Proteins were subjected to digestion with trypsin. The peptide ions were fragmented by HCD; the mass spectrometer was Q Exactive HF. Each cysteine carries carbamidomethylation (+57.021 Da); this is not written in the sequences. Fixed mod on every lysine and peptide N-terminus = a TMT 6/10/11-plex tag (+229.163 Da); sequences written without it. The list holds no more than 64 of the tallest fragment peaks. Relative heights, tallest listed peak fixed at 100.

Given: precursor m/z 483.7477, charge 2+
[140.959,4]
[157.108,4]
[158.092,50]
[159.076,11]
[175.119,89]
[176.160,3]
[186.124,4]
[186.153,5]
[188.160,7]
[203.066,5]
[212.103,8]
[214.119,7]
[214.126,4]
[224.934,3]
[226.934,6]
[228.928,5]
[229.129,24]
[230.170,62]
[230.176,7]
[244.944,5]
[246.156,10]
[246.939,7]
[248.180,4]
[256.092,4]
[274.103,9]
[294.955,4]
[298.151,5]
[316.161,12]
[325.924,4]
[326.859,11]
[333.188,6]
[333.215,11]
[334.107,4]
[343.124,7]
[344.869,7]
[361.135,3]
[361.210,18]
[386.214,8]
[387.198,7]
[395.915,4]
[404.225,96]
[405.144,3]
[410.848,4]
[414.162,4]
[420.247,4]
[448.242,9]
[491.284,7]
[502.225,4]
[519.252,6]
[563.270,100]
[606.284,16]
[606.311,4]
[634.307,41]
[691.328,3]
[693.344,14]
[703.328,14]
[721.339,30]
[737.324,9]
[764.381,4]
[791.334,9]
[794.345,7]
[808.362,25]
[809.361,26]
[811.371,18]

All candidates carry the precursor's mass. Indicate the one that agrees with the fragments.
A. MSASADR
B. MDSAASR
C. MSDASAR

MSDASAR, listed as C. b and y ion matches: 6 for A, 7 for B and 11 for C.

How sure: 99%
Explained peaks:
157.108 → y1-H2O
158.092 → y1-NH3
159.076 → internal-AS
175.119 → y1
203.066 → internal-SD
229.129 → y2-NH3
230.170 → cleaved tag
246.156 → y2
256.092 → internal-SDA-H2O
274.103 → internal-SDA
316.161 → y3-NH3
333.188 → y3
333.215 → a1
361.135 → internal-SDAS
361.210 → b1
386.214 → y4-H2O
387.198 → y4-NH3
404.225 → y4
420.247 → a2
448.242 → b2
502.225 → y5-NH3
519.252 → y5
563.270 → b3
606.284 → y6
606.311 → a4
634.307 → b4
693.344 → a5
703.328 → b5-H2O
721.339 → b5